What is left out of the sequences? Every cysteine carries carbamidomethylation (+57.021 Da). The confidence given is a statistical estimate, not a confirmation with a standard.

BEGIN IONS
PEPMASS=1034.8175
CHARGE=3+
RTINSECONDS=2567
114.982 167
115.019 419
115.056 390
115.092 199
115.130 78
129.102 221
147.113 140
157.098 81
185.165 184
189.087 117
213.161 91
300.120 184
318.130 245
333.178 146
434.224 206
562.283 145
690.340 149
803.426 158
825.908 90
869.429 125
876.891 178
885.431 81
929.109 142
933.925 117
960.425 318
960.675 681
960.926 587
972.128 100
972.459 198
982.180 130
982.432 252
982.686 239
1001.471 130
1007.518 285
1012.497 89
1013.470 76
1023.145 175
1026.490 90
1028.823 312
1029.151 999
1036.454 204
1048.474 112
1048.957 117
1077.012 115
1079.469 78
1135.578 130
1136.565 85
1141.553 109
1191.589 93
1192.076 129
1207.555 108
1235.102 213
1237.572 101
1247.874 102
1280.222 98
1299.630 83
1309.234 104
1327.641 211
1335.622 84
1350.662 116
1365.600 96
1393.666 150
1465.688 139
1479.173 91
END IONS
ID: TSEMGQSTKESAQSGKDNTQGFLQQTGEK, probability 99%
Formula: C125H204N38O52S; Mass error: +3.2 ppm; Cleavages seen: 19 of 28; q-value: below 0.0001; Neutral mass: 3101.431 Da
Ions assigned: y1 = 147.113, y3 = 333.178, y4 = 434.224, y5 = 562.283, y6 = 690.340, y7 = 803.426, y9 = 1007.518, y10 = 1135.578, y12 = 1350.662, y13 = 1465.688, y15²⁺ = 825.908, y16²⁺ = 869.429, y19²⁺ = 1012.497, y20²⁺ = 1077.012, y22²⁺ = 1191.589, y23²⁺ = 1235.102, y25²⁺ = 1327.641, y26³⁺ = 929.109, y27³⁺ = 972.128, b2 = 189.087, b3 = 318.130, b10 = 1079.469, b13 = 1365.600, b17²⁺ = 876.891, b20²⁺ = 1048.474, y1-H2O = 129.102, b3-H2O = 300.120, p-H2O³⁺ = 1028.823, p-NH3³⁺ = 1029.151, y27³⁺ M+1 = 972.459

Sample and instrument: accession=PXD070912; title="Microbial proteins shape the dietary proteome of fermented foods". Peptides were generated by digestion with trypsin. Note that the data were acquired on Orbitrap Exploris 480 with HCD fragmentation.